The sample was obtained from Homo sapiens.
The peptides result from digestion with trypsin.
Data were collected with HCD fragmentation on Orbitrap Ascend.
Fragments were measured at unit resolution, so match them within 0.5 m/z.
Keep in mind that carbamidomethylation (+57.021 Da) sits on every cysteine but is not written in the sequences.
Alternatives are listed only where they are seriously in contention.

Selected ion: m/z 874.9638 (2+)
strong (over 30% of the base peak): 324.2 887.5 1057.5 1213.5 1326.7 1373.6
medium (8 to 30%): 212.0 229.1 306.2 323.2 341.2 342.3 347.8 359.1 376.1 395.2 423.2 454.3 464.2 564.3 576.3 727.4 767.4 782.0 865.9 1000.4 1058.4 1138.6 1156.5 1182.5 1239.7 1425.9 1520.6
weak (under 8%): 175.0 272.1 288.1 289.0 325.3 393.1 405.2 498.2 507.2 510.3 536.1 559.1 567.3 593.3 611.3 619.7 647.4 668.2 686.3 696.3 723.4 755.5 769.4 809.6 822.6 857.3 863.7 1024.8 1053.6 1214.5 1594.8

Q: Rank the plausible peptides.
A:
#1 VSHVSTGGGASLELLEGK[Label:13C(6)15N(2)] (0.99)

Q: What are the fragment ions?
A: 324.2 -> b(3), 1326.7 -> y(14), 782.0 -> y(16)++, 423.2 -> b(4), 1138.6 -> y(12), 1425.9 -> y(15), 1239.7 -> y(13), 1182.5 -> b(13), 306.2 -> b(3)-H2O, 212.0 -> y(2), 341.2 -> y(3), 395.2 -> a(4), 323.2 -> y(3)-H2O, 454.3 -> y(4), 865.9 -> parent-H2O++, 567.3 -> y(5), 696.3 -> y(6), 405.2 -> b(4)-H2O, 593.3 -> b(6)-H2O, 1594.8 -> b(17), 1053.6 -> b(12), 769.4 -> b(16)++, 510.3 -> b(5), 611.3 -> b(6), 668.2 -> b(7), 809.6 -> y(7)